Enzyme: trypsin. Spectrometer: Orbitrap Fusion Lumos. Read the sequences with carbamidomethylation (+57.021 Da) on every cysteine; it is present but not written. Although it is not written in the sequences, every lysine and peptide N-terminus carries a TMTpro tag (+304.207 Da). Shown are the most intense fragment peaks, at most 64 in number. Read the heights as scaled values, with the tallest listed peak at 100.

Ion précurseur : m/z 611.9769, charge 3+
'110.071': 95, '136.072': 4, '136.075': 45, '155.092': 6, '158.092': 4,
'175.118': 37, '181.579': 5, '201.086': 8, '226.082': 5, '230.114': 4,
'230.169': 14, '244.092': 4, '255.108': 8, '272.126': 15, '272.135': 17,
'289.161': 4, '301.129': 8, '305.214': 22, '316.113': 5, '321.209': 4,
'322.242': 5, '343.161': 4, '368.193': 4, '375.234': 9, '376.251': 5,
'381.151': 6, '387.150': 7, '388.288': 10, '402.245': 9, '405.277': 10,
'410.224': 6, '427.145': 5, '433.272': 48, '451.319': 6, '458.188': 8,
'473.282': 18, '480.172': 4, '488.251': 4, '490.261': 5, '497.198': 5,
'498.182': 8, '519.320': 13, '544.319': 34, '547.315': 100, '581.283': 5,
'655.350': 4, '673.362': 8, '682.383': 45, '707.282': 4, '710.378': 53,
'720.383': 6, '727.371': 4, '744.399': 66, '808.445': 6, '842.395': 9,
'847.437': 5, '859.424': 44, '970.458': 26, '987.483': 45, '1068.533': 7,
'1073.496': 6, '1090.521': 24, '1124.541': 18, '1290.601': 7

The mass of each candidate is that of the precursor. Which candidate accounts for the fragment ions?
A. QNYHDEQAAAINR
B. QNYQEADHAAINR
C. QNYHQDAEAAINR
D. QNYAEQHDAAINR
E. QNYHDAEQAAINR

The peptide is QNYHQDAEAAINR (C). Ion types: b and y; matched: 12 for A, 10 for B, 18 for C, 10 for D and 12 for E.

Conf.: confident
What each peak is: 110.071: imm. H, 136.075: imm. Y, 158.092: y1-17, 175.118: y1, 201.086: int(AE), 244.092: int(QD), 272.135: y2-17, 289.161: y2, 301.129: int(YH), 305.214: cleaved tag, 316.113: int(DAE), 343.161: int(AEAA), 381.151: int(HQD), 387.150: int(DAEA), 402.245: y3, 405.277: a1, 433.272: b1, 473.282: y4, 488.251: b5^2+, 519.320: a2, 544.319: y5, 547.315: b2, 581.283: b7^2+, 655.350: y6-18, 673.362: y6, 682.383: a3, 710.378: b3, 727.371: y7-17, 744.399: y7, 842.395: y8-17, 847.437: b4, 859.424: y8, 970.458: y9-17, 987.483: y9, 1073.496: b6-17, 1090.521: b6, 1124.541: y10, 1290.601: b8